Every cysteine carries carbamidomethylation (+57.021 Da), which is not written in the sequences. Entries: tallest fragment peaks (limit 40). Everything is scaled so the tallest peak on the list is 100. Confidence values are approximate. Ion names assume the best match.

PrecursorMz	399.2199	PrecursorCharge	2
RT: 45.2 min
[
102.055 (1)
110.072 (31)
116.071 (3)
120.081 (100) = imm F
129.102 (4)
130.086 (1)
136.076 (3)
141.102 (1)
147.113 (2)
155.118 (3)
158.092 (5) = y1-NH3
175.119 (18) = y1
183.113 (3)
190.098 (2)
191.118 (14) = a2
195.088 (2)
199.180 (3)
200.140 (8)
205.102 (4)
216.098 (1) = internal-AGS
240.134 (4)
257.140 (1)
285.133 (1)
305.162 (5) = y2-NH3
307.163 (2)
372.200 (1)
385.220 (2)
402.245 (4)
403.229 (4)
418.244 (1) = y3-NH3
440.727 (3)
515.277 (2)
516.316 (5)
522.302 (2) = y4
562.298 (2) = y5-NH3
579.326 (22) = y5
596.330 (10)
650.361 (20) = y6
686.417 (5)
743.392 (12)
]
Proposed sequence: FAGSLFR - 99%
Molecular formula: C38H56N10O9; Precursor error: +2.6 ppm; Protein: DUF1926 domain-containing protein (FUT82_15495, A0A0B7GZ55)

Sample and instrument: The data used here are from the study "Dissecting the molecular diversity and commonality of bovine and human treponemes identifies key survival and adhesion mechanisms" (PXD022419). Sample conditions: material: cell pellet. The protein sample was treated with trypsin for digestion. MS used: Q Exactive.